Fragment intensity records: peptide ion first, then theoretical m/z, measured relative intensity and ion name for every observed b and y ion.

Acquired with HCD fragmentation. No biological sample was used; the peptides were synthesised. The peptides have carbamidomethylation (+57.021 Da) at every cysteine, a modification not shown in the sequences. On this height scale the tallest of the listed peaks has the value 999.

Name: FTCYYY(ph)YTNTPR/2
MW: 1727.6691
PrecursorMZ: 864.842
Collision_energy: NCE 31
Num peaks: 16
175.12 60 y1
249.12 110 b2
272.17 260 y2
373.22 120 y3
409.15 150 b3
487.26 130 y4
572.22 20 b4
579.24 70 y8²⁺
588.31 250 y5
660.77 40 y9²⁺
740.78 50 y10²⁺
751.37 370 y6
994.40 629 y7
1157.47 999 y8
1320.53 509 y9
1480.56 120 y10

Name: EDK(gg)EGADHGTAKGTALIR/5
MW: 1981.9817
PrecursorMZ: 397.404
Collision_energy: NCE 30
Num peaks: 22
175.12 290 y1
245.08 40 b2
288.20 430 y2
337.14 40 b5²⁺
375.56 160 y11³⁺
379.75 100 y7²⁺
401.29 380 y3
413.90 100 y12³⁺
437.58 80 y13³⁺
456.58 420 y14³⁺
465.79 40 y9²⁺
472.32 539 y4
494.30 230 y10²⁺
562.83 90 y11²⁺
573.37 270 y5
620.34 80 y12²⁺
630.39 999 y6
684.37 80 y14²⁺
748.89 40 y15²⁺
758.49 70 y7
829.53 30 y8
987.59 40 y10

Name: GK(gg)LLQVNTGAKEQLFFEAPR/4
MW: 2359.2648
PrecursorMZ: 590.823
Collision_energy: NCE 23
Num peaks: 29
272.17 60 y2
300.17 80 b2
310.16 200 y5²⁺
327.70 140 b5²⁺
343.21 200 y3
377.23 110 b6²⁺
383.70 140 y6²⁺
413.25 90 b3
434.26 80 b7²⁺
472.25 539 y4
484.78 90 b8²⁺
526.33 130 b4
532.30 30 b14³⁺
619.32 999 y5
632.84 60 y10²⁺
654.39 340 b5
668.36 50 y11²⁺
696.87 470 y12²⁺
741.41 400 b13²⁺
747.39 450 y13²⁺
753.46 160 b6
766.39 300 y6
797.95 669 b14²⁺
804.41 559 y14²⁺
853.95 150 y15²⁺
867.50 50 b7
871.48 290 b15²⁺
879.47 40 y7
1136.57 30 y9

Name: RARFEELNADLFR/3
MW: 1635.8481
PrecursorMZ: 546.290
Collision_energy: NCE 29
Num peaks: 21
175.12 180 y1
192.63 30 b3²⁺
322.19 20 y2
330.68 80 b5²⁺
368.19 10 y6²⁺
395.20 120 b6²⁺
424.73 20 y7²⁺
435.27 460 y3
451.75 20 b7²⁺
508.77 50 b8²⁺
544.29 40 b9²⁺
550.30 60 y4
601.80 999 b10²⁺
621.34 90 y5
658.34 220 b11²⁺
731.88 180 b12²⁺
735.38 120 y6
740.88 100 y12²⁺
789.40 200 b6
848.46 60 y7
977.51 50 y8

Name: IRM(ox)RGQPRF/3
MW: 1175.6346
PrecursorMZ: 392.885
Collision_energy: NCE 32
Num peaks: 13
166.09 171 y1
210.12 128 y3²⁺
270.19 143 b2
315.68 57 b5²⁺
322.19 71 y2
379.71 200 b6²⁺
380.71 314 y6²⁺
417.23 43 b3
419.24 999 y3
454.23 157 y7²⁺
532.28 43 y8²⁺
547.30 114 y4
604.32 342 y5

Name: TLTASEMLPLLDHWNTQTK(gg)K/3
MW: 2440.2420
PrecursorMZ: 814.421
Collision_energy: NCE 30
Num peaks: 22
147.11 90 y1
215.14 729 b2
316.19 210 b3
389.25 140 y2
490.30 120 y3
578.80 80 y8²⁺
692.85 60 y10²⁺
719.40 70 y5
797.92 999 y12²⁺
833.45 120 y6
854.46 370 y13²⁺
919.98 310 y14²⁺
976.48 90 b17²⁺
984.50 220 y15²⁺
1019.53 290 y7
1028.02 410 y16²⁺
1063.54 290 y17²⁺
1114.06 370 y18²⁺
1156.59 170 y8
1271.61 110 y9
1384.70 40 y10
1594.83 200 y12

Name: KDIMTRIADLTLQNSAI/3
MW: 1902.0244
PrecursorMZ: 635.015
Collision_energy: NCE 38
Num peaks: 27
132.10 683 y1
203.14 398 y2
244.13 173 b2
290.17 31 y3
357.21 102 b3
373.20 31 b6²⁺
429.75 31 b7²⁺
465.27 71 b8²⁺
488.25 31 b4
522.78 622 b9²⁺
579.32 530 b10²⁺
589.30 10 b5
629.84 999 b11²⁺
686.39 347 b12²⁺
745.40 61 b6
746.40 31 y7
750.42 163 b13²⁺
807.44 20 b14²⁺
858.49 82 b7
859.49 20 y8
929.52 71 b8
1044.55 285 b9
1045.55 122 y10
1157.63 133 b10
1158.64 61 y11
1258.68 163 b11
1371.77 102 b12

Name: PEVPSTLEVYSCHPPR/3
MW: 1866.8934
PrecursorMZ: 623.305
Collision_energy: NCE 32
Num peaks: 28
175.12 60 y1
227.10 999 b2
253.65 10 y4²⁺
272.17 50 y2
326.17 300 b3
369.22 420 y3
377.18 20 y6²⁺
458.71 30 y7²⁺
506.28 60 y4
508.24 40 y8²⁺
510.26 30 b5
572.76 30 y9²⁺
611.30 30 b6
666.31 50 y5
679.83 50 y11²⁺
723.35 70 y12²⁺
753.35 160 y6
771.87 569 y13²⁺
821.41 110 y14²⁺
853.43 40 b8
885.93 20 y15²⁺
916.41 220 y7
952.50 10 b9
1015.48 110 y8
1144.52 120 y9
1257.60 30 y10
1358.65 20 y11
1445.68 20 y12